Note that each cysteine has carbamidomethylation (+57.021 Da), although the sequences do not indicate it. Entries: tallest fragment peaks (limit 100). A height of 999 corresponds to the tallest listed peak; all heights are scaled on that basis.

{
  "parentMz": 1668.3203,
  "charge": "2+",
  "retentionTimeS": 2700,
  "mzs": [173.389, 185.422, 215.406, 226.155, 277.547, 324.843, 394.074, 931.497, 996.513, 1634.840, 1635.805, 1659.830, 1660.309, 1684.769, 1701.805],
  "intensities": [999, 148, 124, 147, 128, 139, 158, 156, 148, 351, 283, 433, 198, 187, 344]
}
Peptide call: YSGSPKPTLSQFVELPFSSDSAEFNVLSSSK 0.60
Fragment assignments:
931.497 → b9
1634.840 → b15
1659.830 → precursor-NH3++
1684.769 → y16-NH3
1701.805 → y16

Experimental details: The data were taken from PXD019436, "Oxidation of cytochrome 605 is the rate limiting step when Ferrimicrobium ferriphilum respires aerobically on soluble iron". The biological material was derived from Ferrimicrobium acidiphilum DSM 19497. The digesting enzyme was trypsin. The peptide ions were fragmented by HCD; the mass spectrometer was Orbitrap Fusion.